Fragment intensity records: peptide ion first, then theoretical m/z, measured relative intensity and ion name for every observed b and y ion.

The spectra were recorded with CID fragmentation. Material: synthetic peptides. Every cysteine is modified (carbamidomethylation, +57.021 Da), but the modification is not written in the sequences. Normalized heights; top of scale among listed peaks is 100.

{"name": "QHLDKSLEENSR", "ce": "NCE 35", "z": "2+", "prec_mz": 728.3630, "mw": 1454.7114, "mz_values": [262.151,266.125,355.185,374.185,376.194,379.209,476.248,505.237,539.262,595.804,597.791,622.331,634.279,664.334,709.363,747.363,822.447,834.395,951.489,962.490,1077.517,1080.532,1190.601,1281.607], "intensity_values": [20,6,2,3,11,8,36,48,2,22,15,21,43,63,8,15,33,88,9,100,60,19,67,10], "ion": ["y2","b2","b6²⁺","y6²⁺","y3","b3","b8²⁺","y4","y9²⁺","y10²⁺","b10²⁺","b5","y5","y11²⁺","b6","y6","b7","y7","b8","y8","y9","b9","y10","b11"]}

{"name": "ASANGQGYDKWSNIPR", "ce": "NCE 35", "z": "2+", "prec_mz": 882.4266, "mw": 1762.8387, "mz_values": [272.172,344.156,385.256,401.178,499.299,508.270,529.237,586.258,586.331,618.312,633.281,682.341,690.302,710.852,749.321,767.873,772.410,795.371,803.392,864.348,900.505,992.443,1015.532,1178.522,1178.595,1235.617,1265.555,1363.675,1379.597,1420.697,1492.682,1534.740,1589.734,1605.777], "intensity_values": [21,2,10,2,12,1,5,62,62,7,1,6,2,36,4,27,61,9,39,100,70,10,39,39,39,64,4,8,8,7,22,2,8,1], "ion": ["y2","b4","y3","b5","y4","y8²⁺","b6","b7","y5","y10²⁺","b12²⁺","y11²⁺","b13²⁺","y12²⁺","b8","y13²⁺","y6","b15²⁺","y14²⁺","b9","y7","b10","y8","b11","y9","y10","b12","y11","b13","y12","b14","y13","b15","y14"]}

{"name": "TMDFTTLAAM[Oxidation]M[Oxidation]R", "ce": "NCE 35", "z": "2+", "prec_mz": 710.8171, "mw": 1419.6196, "mz_values": [233.095,322.154,348.122,463.725,469.190,495.191,537.260,540.227,594.773,596.238,611.264,660.293,697.286,724.348,810.370,825.396,881.407,926.443,952.444,1073.512,1099.480,1188.539,1246.515,1319.579], "intensity_values": [2,8,11,1,42,6,1,81,11,10,100,3,9,28,20,34,24,29,15,8,8,14,5,1], "ion": ["b2","y2","b3","y8²⁺","y3","b4","y9²⁺","y4","y10²⁺","b5","y5","y11²⁺","b6","y6","b7","y7","b8","y8","b9","y9","b10","y10","b11","y11"]}

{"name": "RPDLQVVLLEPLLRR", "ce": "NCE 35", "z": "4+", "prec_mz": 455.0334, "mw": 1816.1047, "mz_values": [148.773,166.114,175.119,185.098,218.818,222.656,254.161,261.833,279.198,299.527,305.669,327.724,331.220,337.222,355.203,369.188,370.245,392.245,403.268,404.737,444.304,445.954,448.787,461.279,482.272,483.649,505.329,517.821,548.338,554.864,557.388,582.343,604.398,610.331,630.869,654.441,668.427,687.411,709.399,783.484,808.468,831.009,921.552,1034.636], "intensity_values": [1,1,1,1,1,1,2,1,1,1,12,6,1,7,30,2,26,8,11,39,1,3,23,7,5,2,100,4,1,38,1,1,22,15,1,1,1,1,19,1,4,1,1,1], "ion": ["y3³⁺","y2²⁺","y1","b3²⁺","y5³⁺","y3²⁺","b2","y6³⁺","y4²⁺","y7³⁺","b5²⁺","y5²⁺","y2","y8³⁺","b6²⁺","b3","y9³⁺","y6²⁺","y10³⁺","b7²⁺","y3","y11³⁺","y7²⁺","b8²⁺","b4","y12³⁺","y8²⁺","b9²⁺","b14³⁺","y9²⁺","y4","b10²⁺","y10²⁺","b5","b11²⁺","y5","y11²⁺","b12²⁺","b6","y6","b7","y14²⁺","b8","b9"]}

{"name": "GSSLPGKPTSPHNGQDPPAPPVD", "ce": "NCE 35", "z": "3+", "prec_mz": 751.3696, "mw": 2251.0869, "mz_values": [232.093,233.113,314.177,330.166,345.177,413.227,427.219,442.230,498.256,499.251,505.269,573.799,595.309,622.289,627.346,630.820,659.331,670.815,692.361,714.331,723.360,724.399,780.874,807.388,813.381,825.446,829.400,877.429,877.926,905.940,913.445,935.447,954.466,961.971,992.468,1009.531,1010.498,1011.008,1054.524,1106.511,1146.590,1243.570,1260.633,1317.655,1427.655,1445.713,1560.740], "intensity_values": [1,1,1,2,1,1,28,1,1,1,1,1,1,1,1,1,1,1,4,1,3,1,10,1,1,1,1,1,1,1,100,1,11,3,1,1,1,1,1,1,1,1,1,1,1,1,1], "ion": ["b3","y2","b7²⁺","y3","b4","b9²⁺","y4","b5","y5","b6","b11²⁺","b12²⁺","y6","y12²⁺","b7","b13²⁺","b14²⁺","y13²⁺","y7","y14²⁺","b15²⁺","b8","b16²⁺","y8","y16²⁺","b9","b17²⁺","y17²⁺","b18²⁺","y18²⁺","b19²⁺","y9","y19²⁺","b20²⁺","y10","b11","b21²⁺","y20²⁺","y21²⁺","y11","b12","y12","b13","b14","y14","b15","b16"]}

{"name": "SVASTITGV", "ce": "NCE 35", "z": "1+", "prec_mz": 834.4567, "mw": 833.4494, "mz_values": [258.145,276.155,345.177,389.239,446.225,490.287,559.309,577.319,648.356,660.356,717.378,747.425], "intensity_values": [6,8,4,10,11,12,100,24,45,77,46,1], "ion": ["b3","y3","b4","y4","b5","y5","b6","y6","y7","b7","b8","y8"]}

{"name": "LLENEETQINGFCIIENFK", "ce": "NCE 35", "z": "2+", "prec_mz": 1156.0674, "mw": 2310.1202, "mz_values": [356.218,408.224,470.261,537.267,564.281,599.304,621.303,650.351,728.346,741.874,763.435,792.398,829.394,921.441,923.466,957.452,978.462,1042.983,1070.534,1070.536,1099.525,1127.555,1184.579,1241.598,1241.601,1354.682,1388.669,1482.741,1548.700,1583.789,1661.784,1712.831,1774.868,1841.874,1903.911,1955.917], "intensity_values": [1,6,1,18,1,3,1,15,5,1,8,1,4,1,38,15,5,6,39,39,3,47,8,100,100,42,13,18,6,21,9,9,9,3,4,1], "ion": ["b3","y3","b4","y4","y9²⁺","b5","y10²⁺","y5","b6","y12²⁺","y6","y13²⁺","b7","y15²⁺","y7","b8","y16²⁺","y17²⁺","y8","b9","y18²⁺","y9","b10","y10","b11","y11","b12","y12","b13","y13","b14","y14","b15","y15","b16","y16"]}